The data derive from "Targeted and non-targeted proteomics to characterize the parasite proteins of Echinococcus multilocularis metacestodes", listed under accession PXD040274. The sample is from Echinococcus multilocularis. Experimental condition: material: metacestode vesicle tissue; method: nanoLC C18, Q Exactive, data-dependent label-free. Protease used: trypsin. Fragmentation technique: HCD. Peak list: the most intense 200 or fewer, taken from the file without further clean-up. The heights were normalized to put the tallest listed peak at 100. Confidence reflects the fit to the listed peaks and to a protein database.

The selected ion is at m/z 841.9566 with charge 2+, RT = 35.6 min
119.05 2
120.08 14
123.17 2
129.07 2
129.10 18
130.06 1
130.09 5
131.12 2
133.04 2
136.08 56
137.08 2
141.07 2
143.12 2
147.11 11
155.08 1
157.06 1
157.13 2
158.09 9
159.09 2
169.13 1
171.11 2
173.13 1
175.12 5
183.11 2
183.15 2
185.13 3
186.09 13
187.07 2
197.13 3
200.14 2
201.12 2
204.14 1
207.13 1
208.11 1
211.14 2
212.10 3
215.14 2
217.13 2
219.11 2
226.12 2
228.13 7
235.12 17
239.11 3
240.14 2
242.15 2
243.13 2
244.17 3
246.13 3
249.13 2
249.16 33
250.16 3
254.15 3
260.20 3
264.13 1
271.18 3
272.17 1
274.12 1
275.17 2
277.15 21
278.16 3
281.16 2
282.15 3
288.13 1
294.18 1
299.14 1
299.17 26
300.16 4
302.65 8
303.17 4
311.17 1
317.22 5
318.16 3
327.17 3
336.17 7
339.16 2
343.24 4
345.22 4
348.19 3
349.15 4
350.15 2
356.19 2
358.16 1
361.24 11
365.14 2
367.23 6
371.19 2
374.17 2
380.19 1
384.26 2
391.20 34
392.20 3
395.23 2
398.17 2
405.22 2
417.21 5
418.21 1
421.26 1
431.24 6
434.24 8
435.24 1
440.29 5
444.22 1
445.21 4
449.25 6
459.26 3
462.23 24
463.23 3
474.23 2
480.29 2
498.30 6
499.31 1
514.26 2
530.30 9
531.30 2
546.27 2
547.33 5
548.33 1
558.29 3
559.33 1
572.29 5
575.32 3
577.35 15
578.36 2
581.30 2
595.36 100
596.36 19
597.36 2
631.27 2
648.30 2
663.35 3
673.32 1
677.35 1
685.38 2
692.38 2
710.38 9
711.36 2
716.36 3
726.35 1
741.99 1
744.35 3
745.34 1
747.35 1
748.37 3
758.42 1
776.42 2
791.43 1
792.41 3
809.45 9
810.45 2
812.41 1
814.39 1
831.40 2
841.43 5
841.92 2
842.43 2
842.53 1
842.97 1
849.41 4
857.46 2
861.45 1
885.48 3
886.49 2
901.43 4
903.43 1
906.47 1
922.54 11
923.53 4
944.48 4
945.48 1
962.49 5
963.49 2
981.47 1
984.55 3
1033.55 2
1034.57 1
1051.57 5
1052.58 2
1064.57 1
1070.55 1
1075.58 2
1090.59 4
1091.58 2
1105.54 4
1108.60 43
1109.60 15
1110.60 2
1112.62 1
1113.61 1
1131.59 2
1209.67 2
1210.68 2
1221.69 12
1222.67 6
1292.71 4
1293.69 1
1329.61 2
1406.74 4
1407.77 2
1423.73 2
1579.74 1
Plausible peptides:
1) YLNALGEIVDPHTIK, probability 99%
Modified residues: none
Formula: C77H123N19O23
Cleavages seen: 13 of 14
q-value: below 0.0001
Precursor neutral mass: 1681.899 Da
Explained peaks:
129.10,y1-H2O
130.09,y1-NH3
136.08,immonium Y
137.08,immonium Y iso1
143.12,internal LG-CO
147.11,y1
157.13,internal AL-CO
158.09,internal NA-CO
171.11,internal LG
185.13,internal AL
186.09,internal NA
187.07,internal GE
197.13,internal TI-H2O
200.14,internal LN-CO
207.13,internal PH-CO
215.14,internal TI
228.13,internal LN
235.12,internal PH
239.11,internal HT
242.15,internal ALG
243.13,internal EI
249.16,a2
250.16,a2 iso1
260.20,y2
277.15,b2
278.16,b2 iso1
282.15,internal LGE-H2O
299.17,internal LNA
300.16,internal LGE
318.16,internal PHT-H2O
336.17,internal PHT
343.24,y3-H2O
350.15,internal DPH
356.19,internal NALG
361.24,y3
371.19,internal ALGE
374.17,b3-NH3
391.20,b3
392.20,b3 iso1
405.22,y7^2+
434.24,a4
435.24,a4 iso1
445.21,b4-NH3
449.25,internal PHTI
462.23,b4
480.29,y4-H2O
498.30,y4
499.31,y4 iso1
547.33,a5
548.33,a5 iso1
558.29,b5-NH3
575.32,b5
577.35,y5-H2O
595.36,y5
596.36,y5 iso1
597.36,y5 iso2
692.38,y6-H2O
710.38,y6
744.35,b7-NH3
809.45,y7
810.45,y7 iso1
922.54,y8
1051.57,y9
1052.58,y9 iso1
1070.55,b10-H2O
1090.59,y10-H2O
1091.58,y10-NH3
1108.60,y10
1109.60,y10 iso1
1110.60,y10 iso2
1221.69,y11
1292.71,y12
1423.73,b13